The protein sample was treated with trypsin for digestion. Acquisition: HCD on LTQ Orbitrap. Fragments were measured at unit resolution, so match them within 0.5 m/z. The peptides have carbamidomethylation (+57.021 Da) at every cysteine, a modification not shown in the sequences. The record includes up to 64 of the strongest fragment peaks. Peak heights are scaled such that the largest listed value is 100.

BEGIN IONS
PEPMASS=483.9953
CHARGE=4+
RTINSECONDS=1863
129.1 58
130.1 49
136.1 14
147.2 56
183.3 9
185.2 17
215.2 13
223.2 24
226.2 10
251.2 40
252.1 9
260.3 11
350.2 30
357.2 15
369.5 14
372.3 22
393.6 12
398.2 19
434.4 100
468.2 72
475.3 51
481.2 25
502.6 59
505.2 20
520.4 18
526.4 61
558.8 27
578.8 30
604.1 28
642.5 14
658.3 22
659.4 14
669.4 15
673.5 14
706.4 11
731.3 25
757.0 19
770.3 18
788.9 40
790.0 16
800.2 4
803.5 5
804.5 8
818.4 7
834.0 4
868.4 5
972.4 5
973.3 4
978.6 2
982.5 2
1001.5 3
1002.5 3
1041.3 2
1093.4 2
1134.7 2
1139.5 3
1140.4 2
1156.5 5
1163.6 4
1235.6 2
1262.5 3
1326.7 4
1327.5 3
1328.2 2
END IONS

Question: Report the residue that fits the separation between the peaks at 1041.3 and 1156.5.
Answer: Subtraction gives 115.2, which matches the residue mass of aspartate (D) (115.0).

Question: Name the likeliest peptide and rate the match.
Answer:
#1 HLVANNKDM(+15.99)VHDDAPLK 99%

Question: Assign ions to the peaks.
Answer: 526.4 (b14^3+ or y5-NH3) | 502.6 (b13^3+) | 129.1 (y1-H2O) | 147.2 (y1) | 788.9 (b14^2+) | 251.2 (b2) | 578.8 (y10^2+) | 350.2 (b3) | 558.8 (b15^3+) | 223.2 (a2) | 658.3 (y6) | 505.2 (y13^3+) | 398.2 (y7^2+) | 757.0 (y13^2+) | 520.4 (b9^2+) | 357.2 (y3) | 260.3 (y2) | 1156.5 (y10) | 1139.5 (y10-NH3) | 1140.4 (y10-NH3 isotope) | 1041.3 (y9)

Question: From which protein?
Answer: Vitellogenin 4 precursor (vtg4, A0A8M1NAN4), residues 316 to 332 (shared; other genes: 1).

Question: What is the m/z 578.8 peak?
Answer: At m/z 578.8: y10^2+, corresponding to the last 10 residues (DMVHDDAPLK), charge 2+.